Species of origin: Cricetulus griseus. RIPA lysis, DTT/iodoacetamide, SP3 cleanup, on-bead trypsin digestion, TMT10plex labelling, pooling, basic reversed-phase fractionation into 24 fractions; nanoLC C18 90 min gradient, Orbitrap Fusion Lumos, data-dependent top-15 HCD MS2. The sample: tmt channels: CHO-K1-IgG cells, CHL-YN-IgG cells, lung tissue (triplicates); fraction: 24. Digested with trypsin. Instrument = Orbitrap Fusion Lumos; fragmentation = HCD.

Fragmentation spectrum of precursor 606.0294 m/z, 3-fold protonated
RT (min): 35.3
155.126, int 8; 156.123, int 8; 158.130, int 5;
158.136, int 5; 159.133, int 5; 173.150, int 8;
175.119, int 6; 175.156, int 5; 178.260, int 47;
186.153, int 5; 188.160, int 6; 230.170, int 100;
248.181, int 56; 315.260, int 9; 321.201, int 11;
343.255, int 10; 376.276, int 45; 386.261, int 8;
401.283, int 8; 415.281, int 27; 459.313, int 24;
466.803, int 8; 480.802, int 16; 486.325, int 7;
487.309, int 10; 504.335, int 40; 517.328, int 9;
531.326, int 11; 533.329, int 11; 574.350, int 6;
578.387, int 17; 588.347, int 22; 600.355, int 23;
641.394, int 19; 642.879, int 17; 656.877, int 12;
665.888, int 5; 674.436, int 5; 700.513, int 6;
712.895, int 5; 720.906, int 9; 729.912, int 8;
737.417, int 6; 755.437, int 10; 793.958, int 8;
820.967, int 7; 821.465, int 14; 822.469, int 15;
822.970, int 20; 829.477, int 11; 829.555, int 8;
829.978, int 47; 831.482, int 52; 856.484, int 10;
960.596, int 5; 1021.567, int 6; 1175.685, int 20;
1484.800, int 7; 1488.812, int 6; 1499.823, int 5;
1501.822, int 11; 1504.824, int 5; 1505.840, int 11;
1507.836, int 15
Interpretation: [TMT6plex]-LK[TMT6plex]EMTNHQK[TMT6plex] (confidence 0.99)
Mods: a TMT 6/10/11-plex tag on the N-terminus, a TMT 6/10/11-plex tag on K2 and a TMT 6/10/11-plex tag on K9
Molecular formula: C71[13C]12H141N18[15N]3O21S
Mass error: +1.0 ppm
Explained intensity: 45%
Cleavages seen: 8 of 8
Order taken from the database: none
Peaks accounted for:
y1: 376.276
y2: 504.335
y3: 641.394
y3²⁺: 321.201
y4: 755.437
y5: 856.484
y8²⁺: 737.417
b1: 343.255
b2: 700.513
b3: 829.555
b3²⁺: 415.281
b4: 960.596
b4²⁺: 480.802
b5²⁺: 531.326
b6: 1175.685
b6²⁺: 588.347
b7²⁺: 656.877
b8²⁺: 720.906
y2-H2O: 486.325
y2-NH3: 487.309
a1: 315.260
p-NH3³⁺: 600.355
tag ion: 230.170